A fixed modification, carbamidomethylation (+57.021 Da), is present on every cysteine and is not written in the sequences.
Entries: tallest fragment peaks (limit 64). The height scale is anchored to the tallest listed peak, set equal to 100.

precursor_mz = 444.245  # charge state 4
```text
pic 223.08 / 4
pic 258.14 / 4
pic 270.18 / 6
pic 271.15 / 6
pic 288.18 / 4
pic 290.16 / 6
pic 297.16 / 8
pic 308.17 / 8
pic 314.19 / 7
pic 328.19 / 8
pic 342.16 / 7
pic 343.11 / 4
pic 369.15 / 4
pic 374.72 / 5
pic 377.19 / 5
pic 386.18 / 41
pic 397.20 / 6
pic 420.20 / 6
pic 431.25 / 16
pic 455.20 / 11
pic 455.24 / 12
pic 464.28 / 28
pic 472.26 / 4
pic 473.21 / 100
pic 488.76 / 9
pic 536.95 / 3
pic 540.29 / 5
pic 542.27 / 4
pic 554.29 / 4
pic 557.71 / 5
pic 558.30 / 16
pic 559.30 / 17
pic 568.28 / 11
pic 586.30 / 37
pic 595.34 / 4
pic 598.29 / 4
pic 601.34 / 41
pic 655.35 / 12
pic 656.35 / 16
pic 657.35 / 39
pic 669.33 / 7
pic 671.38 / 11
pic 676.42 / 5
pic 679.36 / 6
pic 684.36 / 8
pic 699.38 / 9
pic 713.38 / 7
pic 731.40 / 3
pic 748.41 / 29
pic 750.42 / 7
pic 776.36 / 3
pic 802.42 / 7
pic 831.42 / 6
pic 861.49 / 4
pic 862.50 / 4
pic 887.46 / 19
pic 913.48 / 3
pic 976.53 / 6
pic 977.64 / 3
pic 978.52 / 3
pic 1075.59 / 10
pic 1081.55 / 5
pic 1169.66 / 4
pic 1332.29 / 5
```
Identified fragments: 464.28 y4 | 601.34 y5 +H | 748.41 y6 +F | 374.72 y6++ | 861.49 y7 +I | 431.25 y7++ | 976.53 y8 +D | 488.76 y8++ | 1075.59 y9 +V | 271.15 b2 +RN | 386.18 b3 +D | 473.21 b4 +S | 586.30 b5 +I | 699.38 b6 +I | 913.48 b8 +VD | 684.36 b12++ | 731.40 y6-NH3 | 369.15 b3-NH3 | 455.20 b4-H2O | 568.28 b5-H2O | 558.30 a5 | 671.38 a6 | 308.17 HGL internal | 328.19 IVD internal | 455.24 IFHG internal
Top candidate: RNDSIIVDIFHGLFK
Est. probability: 99%
Competing matches: -
Molecular formula: C82H128N22O22
Bonds covered: 11 of 14
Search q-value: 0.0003
Source protein: Ubiquitin carboxyl-terminal hydrolase 15 (Usp15, Q8R5H1)
Location: 429-443
Taxon: Mus musculus
Precursor neutral mass: 1772.951 Da
Order not shown by the fragments: R1-N2, L13-K15

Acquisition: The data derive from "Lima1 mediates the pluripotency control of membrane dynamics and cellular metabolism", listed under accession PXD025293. Species: Mus musculus. Peptides were generated by digestion with trypsin. Instrument = timsTOF Pro. The software merged each recognised isotope cluster into one peak at charge 1.